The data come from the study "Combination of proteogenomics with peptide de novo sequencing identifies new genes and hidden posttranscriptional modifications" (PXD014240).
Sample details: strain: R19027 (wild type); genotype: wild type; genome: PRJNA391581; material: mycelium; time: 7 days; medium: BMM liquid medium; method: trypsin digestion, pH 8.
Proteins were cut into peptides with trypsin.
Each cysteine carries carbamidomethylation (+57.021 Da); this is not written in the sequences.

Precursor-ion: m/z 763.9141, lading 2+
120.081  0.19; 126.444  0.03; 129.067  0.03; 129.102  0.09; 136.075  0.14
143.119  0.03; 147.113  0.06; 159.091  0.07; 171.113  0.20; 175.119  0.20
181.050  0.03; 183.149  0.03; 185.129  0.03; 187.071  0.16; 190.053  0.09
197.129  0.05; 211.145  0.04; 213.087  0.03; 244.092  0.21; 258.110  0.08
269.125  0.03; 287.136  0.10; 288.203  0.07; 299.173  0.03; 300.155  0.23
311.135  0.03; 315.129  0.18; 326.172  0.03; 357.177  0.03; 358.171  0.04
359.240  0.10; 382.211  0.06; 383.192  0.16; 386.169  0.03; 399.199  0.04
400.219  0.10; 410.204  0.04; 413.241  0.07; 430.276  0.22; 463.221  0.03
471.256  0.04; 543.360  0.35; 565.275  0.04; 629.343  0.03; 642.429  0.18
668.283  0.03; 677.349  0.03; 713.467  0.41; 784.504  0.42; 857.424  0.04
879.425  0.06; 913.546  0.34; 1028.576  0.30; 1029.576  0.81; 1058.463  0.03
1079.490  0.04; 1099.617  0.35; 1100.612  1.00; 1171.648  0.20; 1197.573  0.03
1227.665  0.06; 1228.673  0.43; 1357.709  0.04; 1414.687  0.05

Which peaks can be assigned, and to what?
m/z 175.119: y1 +R
m/z 288.203: y2 +L
m/z 359.240: y3 +A
m/z 430.276: y4 +A
m/z 543.360: y5 +L
m/z 642.429: y6 +V
m/z 713.467: y7 +A
m/z 784.504: y8 +A
m/z 913.546: y9 +E
m/z 1028.576: y10 +D
m/z 1099.617: y11 +A
m/z 1227.665: y13 +GA
m/z 171.113: b2 +LG
m/z 300.155: b3 +E
m/z 357.177: b4 +G
m/z 410.204: b5-H2O
m/z 143.119: a2
m/z 129.067: internal-GA
m/z 185.129: internal-LA
m/z 187.071: internal-GE
m/z 244.092: internal-GEG
m/z 258.110: internal-EGA
m/z 315.129: internal-GEGA

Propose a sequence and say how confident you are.
LGEGAADEAAVLAALR, 99%

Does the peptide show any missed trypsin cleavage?
Count: 0.

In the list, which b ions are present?
b2, b3 and b4.